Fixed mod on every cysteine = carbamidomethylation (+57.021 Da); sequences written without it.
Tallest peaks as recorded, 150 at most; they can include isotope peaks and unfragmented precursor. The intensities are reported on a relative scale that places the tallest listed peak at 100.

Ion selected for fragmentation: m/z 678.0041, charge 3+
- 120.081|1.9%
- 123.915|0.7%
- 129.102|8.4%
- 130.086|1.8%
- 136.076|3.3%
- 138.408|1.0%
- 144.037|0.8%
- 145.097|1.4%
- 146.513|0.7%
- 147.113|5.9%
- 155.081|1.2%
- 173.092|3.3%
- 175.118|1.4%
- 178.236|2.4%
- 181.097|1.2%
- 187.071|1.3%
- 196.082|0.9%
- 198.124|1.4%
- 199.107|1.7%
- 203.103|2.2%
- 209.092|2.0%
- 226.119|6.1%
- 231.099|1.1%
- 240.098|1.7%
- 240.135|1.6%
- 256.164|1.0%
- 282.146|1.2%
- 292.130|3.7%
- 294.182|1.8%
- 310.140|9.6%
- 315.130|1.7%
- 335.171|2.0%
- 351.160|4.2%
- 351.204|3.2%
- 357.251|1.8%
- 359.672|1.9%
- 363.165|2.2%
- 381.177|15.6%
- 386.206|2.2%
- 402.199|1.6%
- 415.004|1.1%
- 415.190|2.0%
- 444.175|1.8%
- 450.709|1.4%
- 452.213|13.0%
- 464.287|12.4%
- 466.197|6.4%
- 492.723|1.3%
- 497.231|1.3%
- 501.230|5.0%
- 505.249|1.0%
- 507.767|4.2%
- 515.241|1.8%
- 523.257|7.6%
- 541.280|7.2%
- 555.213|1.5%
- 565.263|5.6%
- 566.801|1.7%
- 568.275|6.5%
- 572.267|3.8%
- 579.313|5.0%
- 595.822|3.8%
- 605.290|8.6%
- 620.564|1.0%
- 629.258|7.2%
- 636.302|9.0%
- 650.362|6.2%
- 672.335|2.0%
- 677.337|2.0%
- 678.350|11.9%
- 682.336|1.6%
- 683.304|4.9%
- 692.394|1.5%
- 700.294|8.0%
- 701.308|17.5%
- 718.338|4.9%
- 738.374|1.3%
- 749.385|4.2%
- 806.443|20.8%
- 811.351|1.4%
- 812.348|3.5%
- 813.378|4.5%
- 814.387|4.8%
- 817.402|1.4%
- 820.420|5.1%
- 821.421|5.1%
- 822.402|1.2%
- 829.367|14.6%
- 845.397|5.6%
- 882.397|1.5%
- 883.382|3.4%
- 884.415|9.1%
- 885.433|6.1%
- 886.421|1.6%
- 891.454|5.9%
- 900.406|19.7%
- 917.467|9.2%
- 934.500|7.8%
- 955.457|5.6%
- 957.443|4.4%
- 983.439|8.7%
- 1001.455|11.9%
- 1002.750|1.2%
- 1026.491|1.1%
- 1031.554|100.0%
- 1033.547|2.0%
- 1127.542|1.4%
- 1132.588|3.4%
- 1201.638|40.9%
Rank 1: KEQEGEQATPQNLDLGFK
Posterior probability: 99%
Other contenders: nothing close
Chemical formula: C87H138N24O32
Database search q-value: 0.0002
Protein: NECAP-like protein CG9132 (LOC113504499, A0A7E5WQJ5)
Location: 129-146
Species: Trichoplusia ni
Precursor neutral mass: 2030.990 Da
Stretches of unproven order: K1-Q3
Fragment ions: 147.113 = y1 | 294.182 = y2 | 351.204 = y3 | 464.287 = y4 | 579.313 = y5 | 692.394 = y6 | 806.443 = y7 | 934.500 = y8 | 1031.554 = y9 | 1132.588 = y10 | 566.801 = y10²⁺ | 386.206 = b3 | 515.241 = b4 | 572.267 = b5 | 701.308 = b6 | 351.160 = b6²⁺ | 829.367 = b7 | 415.190 = b7²⁺ | 900.406 = b8 | 450.709 = b8²⁺ | 1001.455 = b9 | 501.230 = b9²⁺ | 129.102 = y1-H2O | 130.086 = y1-NH3 | 917.467 = y8-NH3 | 507.767 = y9-NH3²⁺ | 240.135 = b2-H2O | 497.231 = b4-H2O | 683.304 = b6-H2O | 811.351 = b7-H2O | 812.348 = b7-NH3 | 882.397 = b8-H2O | 883.382 = b8-NH3 | 983.439 = b9-H2O | 492.723 = b9-NH3²⁺ | 718.338 = b13-H2O²⁺ | 672.335 = precursor-NH3³⁺ | 145.097 = AT-CO internal | 155.081 = AT-H2O internal | 173.092 = AT internal | 181.097 = TP-H2O internal | 187.071 = EG internal | 198.124 = PQ-CO internal | 199.107 = TP internal | 226.119 = PQ internal | 315.130 = QEG internal | 444.175 = EQEG internal | 568.275 = PQNLD internal | 120.081 = imm F

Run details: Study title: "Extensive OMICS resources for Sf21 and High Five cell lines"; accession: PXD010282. Species in the dataset: Spodoptera frugiperda and Trichoplusia ni. Sample details: strain: High Five; material: cells; extract: tryptic peptides, high pH reversed-phase prefractionated; method: MaxQuant Andromeda peak list, HCD FTMS. For digestion, trypsin was used. The peak lists were processed by MaxQuant, which moves fragments of known charge to their 1+ m/z.